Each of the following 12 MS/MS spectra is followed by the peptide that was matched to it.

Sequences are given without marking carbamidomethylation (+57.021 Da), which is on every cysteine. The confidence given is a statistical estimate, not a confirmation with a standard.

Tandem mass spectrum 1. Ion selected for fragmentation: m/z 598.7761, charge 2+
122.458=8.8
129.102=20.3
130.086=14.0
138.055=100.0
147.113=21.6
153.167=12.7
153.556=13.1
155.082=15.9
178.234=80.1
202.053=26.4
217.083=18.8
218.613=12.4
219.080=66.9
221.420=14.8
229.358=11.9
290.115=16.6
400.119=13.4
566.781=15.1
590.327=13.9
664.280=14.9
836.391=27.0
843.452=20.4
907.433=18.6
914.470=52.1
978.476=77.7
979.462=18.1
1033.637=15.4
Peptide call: AM(ox)AAEM(ox)INWK (90%)
Theoretical neutral mass: 1195.5366 Da
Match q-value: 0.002
Precursor neutral mass: 1195.538 Da
Stretches of unproven order: A1-M2, E5-W9
Marked peaks:
mz,ion
129.102,y1-H2O
130.086,y1-NH3
147.113,y1
155.082,b2-CH4SO
219.080,b2
290.115,b3
836.391,y6
907.433,y7
914.470,y8-CH4SO
978.476,y8

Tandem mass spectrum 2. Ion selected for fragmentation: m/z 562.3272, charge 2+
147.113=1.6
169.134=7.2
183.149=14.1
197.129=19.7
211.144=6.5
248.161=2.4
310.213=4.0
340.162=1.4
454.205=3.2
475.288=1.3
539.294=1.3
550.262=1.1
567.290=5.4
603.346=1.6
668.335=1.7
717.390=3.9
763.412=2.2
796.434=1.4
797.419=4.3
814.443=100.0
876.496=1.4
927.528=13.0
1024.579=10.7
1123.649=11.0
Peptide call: VPIPNQNITK (99%)
Theoretical neutral mass: 1122.6397 Da
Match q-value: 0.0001
Precursor neutral mass: 1122.640 Da
Stretches of unproven order: none
Marked peaks:
mz,ion
147.113,y1
169.134,a2
183.149,internal PI-CO
197.129,b2
211.144,internal PI
248.161,y2
310.213,b3
340.162,internal PNQ
454.205,internal PNQN
475.288,y4
567.290,internal PNQNI
603.346,y5
668.335,internal PNQNIT
717.390,y6
763.412,b7
796.434,y7-H2O
797.419,y7-NH3
814.443,y7
876.496,b8
927.528,y8
1024.579,y9
1123.649,precursor

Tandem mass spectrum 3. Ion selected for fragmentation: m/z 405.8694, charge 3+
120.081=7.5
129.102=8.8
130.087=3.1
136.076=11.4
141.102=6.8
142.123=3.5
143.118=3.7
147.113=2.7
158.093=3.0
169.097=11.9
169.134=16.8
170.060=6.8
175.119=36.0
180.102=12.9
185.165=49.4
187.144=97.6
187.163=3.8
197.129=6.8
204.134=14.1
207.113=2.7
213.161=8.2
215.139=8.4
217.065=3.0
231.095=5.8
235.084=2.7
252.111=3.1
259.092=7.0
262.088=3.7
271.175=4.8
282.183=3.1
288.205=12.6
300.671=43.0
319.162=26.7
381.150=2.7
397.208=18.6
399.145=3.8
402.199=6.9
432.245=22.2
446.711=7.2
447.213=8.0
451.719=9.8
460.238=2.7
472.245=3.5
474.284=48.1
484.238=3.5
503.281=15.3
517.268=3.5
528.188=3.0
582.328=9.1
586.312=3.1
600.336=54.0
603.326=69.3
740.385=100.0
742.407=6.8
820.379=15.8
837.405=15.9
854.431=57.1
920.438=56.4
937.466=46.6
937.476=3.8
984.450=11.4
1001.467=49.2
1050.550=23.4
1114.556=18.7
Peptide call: TLM(ox)NHEWIR (99%)
Theoretical neutral mass: 1214.5866 Da
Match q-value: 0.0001
Precursor neutral mass: 1214.586 Da
Stretches of unproven order: none
Marked peaks:
mz,ion
158.093,y1-NH3
175.119,y1
187.144,a2
197.129,b2-H2O
215.139,b2
252.111,internal NH
262.088,internal M(ox)N
271.175,y2-NH3
288.205,y2
399.145,internal M(ox)NH
474.284,y3
528.188,internal M(ox)NHE
603.326,y4
740.385,y5
837.405,y6-NH3
854.431,y6
937.466,y7-CH4SO
984.450,y7-NH3
1001.467,y7
1050.550,y8-CH4SO
1114.556,y8

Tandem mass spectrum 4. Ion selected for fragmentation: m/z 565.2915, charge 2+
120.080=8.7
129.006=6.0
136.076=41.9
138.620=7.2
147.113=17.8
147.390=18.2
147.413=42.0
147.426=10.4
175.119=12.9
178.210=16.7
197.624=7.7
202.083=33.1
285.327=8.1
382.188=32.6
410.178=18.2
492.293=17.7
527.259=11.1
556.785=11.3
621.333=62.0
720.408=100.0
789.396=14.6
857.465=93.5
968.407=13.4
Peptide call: SNAHVEGLFR (99%)
Theoretical neutral mass: 1128.5676 Da
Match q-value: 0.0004
Precursor neutral mass: 1128.568 Da
Stretches of unproven order: S1-N2, G7-F9
Marked peaks:
mz,ion
120.080,immonium F
175.119,y1
202.083,b2
410.178,b4
492.293,y4
621.333,y5
720.408,y6
857.465,y7

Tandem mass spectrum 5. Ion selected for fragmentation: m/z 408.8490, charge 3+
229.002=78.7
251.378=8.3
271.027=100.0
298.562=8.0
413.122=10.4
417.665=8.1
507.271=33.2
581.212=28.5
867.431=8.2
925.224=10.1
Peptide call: HCDPAHFGQR (90%)
Theoretical neutral mass: 1223.5254 Da
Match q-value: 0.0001
Precursor neutral mass: 1223.525 Da
Stretches of unproven order: H1-D3, P4-A5, F7-R10
Marked peaks:
mz,ion
413.122,b3
507.271,y4
581.212,b5

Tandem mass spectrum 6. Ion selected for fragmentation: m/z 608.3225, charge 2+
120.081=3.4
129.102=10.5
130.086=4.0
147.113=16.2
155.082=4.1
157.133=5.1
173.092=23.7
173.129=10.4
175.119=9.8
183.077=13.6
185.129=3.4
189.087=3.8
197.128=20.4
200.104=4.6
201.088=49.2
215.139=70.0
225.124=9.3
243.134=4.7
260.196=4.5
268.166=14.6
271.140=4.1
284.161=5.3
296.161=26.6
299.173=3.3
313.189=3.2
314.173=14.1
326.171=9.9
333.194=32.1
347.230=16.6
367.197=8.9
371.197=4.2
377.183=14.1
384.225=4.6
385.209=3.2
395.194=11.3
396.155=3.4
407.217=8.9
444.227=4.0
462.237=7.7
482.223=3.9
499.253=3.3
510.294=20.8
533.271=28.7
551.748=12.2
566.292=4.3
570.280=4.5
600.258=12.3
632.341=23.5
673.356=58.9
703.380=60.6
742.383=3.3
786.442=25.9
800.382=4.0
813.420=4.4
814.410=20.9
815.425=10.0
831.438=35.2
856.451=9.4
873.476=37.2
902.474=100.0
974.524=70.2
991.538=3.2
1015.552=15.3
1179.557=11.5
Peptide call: EAIAQAVAEWK (99%)
Theoretical neutral mass: 1214.6295 Da
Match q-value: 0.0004
Precursor neutral mass: 1214.630 Da
Stretches of unproven order: E1-A2
Marked peaks:
mz,ion
129.102,y1-H2O
130.086,y1-NH3
147.113,y1
157.133,internal AI-CO
173.092,a2
183.077,b2-H2O
185.129,internal AI
200.104,internal AQ
201.088,b2
271.140,internal AQA
296.161,b3-H2O
299.173,internal QAV
313.189,internal IAQ
314.173,b3
333.194,y2
367.197,b4-H2O
384.225,internal AIAQ
385.209,b4
407.217,y7-H2O++
444.227,y3-H2O
462.237,y3
533.271,y4
566.292,b6-H2O
632.341,y5
703.380,y6
813.420,y7-H2O
814.410,y7-NH3
831.438,y7
902.474,y8
1015.552,y9

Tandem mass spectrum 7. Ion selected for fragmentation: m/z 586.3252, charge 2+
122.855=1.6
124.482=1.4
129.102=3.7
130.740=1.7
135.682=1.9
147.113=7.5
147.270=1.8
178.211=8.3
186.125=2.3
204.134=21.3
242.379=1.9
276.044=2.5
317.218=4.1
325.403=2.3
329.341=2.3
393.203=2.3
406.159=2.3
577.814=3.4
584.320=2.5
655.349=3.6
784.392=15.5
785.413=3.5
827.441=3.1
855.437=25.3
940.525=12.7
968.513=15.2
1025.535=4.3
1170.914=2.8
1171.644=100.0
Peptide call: REGIQAEAIGK (99%)
Theoretical neutral mass: 1170.6357 Da
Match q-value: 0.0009
Precursor neutral mass: 1170.636 Da
Stretches of unproven order: R1-Q5
Marked peaks:
mz,ion
129.102,y1-H2O
147.113,y1
186.125,y2-H2O
204.134,y2
317.218,y3
577.814,precursor-NH3++
584.320,b5
655.349,b6
784.392,b7
827.441,a8
855.437,b8
940.525,a9
968.513,b9
1025.535,b10
1171.644,precursor

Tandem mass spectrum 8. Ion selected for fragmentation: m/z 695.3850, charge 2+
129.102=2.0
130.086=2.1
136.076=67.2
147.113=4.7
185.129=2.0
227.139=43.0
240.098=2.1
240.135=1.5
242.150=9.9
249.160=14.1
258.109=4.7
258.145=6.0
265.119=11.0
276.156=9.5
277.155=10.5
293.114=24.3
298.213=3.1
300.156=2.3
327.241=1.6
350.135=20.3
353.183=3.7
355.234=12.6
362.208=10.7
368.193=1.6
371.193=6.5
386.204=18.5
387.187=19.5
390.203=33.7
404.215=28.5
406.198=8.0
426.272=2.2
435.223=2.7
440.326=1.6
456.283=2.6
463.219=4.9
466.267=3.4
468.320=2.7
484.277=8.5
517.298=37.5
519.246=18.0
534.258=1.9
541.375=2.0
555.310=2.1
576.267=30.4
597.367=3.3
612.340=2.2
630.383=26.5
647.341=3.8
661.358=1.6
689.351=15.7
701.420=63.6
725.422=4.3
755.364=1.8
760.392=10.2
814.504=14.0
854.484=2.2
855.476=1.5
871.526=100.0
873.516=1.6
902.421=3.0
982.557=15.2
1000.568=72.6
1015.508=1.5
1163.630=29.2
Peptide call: (ac)-ALYEGIALIQEK (99%)
Theoretical neutral mass: 1388.7551 Da
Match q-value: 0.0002
Precursor neutral mass: 1388.755 Da
Stretches of unproven order: A1-L2
Marked peaks:
mz,ion
129.102,y1-H2O
130.086,y1-NH3
136.076,immonium Y
147.113,y1
185.129,internal IA
227.139,b2
240.098,internal QE-H2O
242.150,internal IQ
249.160,internal LY-CO
258.109,internal QE
258.145,y2-H2O
265.119,internal YE-CO
276.156,y2
277.155,internal LY
293.114,internal YE
298.213,internal IAL
300.156,internal EGI
350.135,internal YEG
353.183,internal IQE-H2O
355.234,internal LIQ
362.208,a3
371.193,internal IQE
386.204,y3-H2O
387.187,y3-NH3
390.203,b3
404.215,y3
406.198,internal LYE
426.272,internal ALIQ
463.219,internal LYEG
484.277,internal LIQE
517.298,y4
519.246,b4
576.267,b5
630.383,y5
661.358,a6
689.351,b6
701.420,y6
760.392,b7
814.504,y7
871.526,y8
982.557,y9-H2O
1000.568,y9
1163.630,y10

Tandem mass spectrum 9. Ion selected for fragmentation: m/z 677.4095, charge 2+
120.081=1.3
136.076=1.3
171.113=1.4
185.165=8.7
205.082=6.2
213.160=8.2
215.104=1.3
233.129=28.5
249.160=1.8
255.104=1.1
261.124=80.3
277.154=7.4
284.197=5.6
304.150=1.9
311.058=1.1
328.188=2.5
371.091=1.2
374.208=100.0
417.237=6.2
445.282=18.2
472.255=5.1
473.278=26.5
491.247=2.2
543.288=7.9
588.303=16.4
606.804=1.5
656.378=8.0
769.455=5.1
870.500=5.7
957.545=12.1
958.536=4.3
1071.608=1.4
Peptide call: GLLLSTLLAPAER (90%)
Theoretical neutral mass: 1352.8028 Da
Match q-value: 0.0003
Precursor neutral mass: 1352.804 Da
Stretches of unproven order: G1-L2, P10-R13
Marked peaks:
mz,ion
171.113,b2
284.197,b3
472.255,y4
543.288,y5
656.378,y6
769.455,y7
870.500,y8
957.545,y9

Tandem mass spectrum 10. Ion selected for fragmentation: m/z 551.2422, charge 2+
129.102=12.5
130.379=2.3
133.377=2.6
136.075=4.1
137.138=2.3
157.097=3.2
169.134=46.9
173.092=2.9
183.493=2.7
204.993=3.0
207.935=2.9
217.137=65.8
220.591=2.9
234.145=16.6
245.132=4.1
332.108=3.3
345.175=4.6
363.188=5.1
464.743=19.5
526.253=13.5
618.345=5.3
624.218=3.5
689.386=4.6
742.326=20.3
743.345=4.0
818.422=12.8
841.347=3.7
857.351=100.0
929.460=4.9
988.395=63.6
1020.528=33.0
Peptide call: IMDTDYESK (99%)
Theoretical neutral mass: 1100.4696 Da
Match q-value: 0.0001
Precursor neutral mass: 1100.470 Da
Stretches of unproven order: T4-D5, S8-K9
Marked peaks:
mz,ion
129.102,y1-H2O
136.075,immonium Y
217.137,a2
234.145,y2
245.132,b2
332.108,internal DTD
345.175,y3-H2O
363.188,y3
526.253,y4
742.326,y6
857.351,y7
988.395,y8

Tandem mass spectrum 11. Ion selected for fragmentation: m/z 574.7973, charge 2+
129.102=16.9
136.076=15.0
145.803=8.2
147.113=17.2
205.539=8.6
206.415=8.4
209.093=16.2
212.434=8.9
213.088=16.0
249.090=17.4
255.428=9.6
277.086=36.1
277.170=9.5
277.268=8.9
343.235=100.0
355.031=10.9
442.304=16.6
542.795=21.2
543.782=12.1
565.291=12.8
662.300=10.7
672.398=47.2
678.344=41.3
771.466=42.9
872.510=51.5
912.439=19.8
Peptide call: M(ox)ETVTEVPVK (99%)
Theoretical neutral mass: 1147.5795 Da
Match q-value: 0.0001
Precursor neutral mass: 1147.580 Da
Stretches of unproven order: M1-E2, T5-E6, P8-V9
Marked peaks:
mz,ion
129.102,y1-H2O
147.113,y1
213.088,b2-CH4SO
249.090,a2
277.086,b2
277.170,y5-H2O++
343.235,y3
442.304,y4
672.398,y6
771.466,y7
872.510,y8

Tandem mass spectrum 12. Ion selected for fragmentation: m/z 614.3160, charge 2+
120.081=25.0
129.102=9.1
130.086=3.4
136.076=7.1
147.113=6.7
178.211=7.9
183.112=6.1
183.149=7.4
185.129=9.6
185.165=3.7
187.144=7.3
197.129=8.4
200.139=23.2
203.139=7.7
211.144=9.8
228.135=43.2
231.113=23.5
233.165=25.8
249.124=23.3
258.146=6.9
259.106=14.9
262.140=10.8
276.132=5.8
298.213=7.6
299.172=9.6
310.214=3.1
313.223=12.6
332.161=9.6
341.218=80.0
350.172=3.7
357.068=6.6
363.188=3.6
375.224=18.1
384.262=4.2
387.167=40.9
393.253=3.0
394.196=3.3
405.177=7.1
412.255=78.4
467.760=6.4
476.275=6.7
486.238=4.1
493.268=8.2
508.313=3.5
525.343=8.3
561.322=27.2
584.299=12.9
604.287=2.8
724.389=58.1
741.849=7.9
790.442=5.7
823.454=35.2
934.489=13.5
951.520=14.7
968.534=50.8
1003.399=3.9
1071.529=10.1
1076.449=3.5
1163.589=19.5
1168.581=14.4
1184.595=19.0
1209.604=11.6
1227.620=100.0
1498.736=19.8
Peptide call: EFQVYSVLDK (99%)
Theoretical neutral mass: 1226.6183 Da
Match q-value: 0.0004
Precursor neutral mass: 1226.617 Da
Stretches of unproven order: E1-F2, S6-V7
Marked peaks:
mz,ion
120.081,immonium F
129.102,y1-H2O
130.086,y1-NH3
136.076,immonium Y
147.113,y1
249.124,a2
259.106,b2-H2O
262.140,y2
332.161,internal VYS-H2O
350.172,internal VYS
375.224,y3
387.167,b3-H2O
405.177,b3
486.238,b4-H2O
561.322,y5
724.389,y6
823.454,y7
934.489,y8-NH3
951.520,y8
1227.620,precursor

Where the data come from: The study's record names Spodoptera frugiperda and Trichoplusia ni. Proteins were subjected to digestion with trypsin. Multiply charged fragments may be listed at their singly charged m/z, since the data were charge-deconvoluted.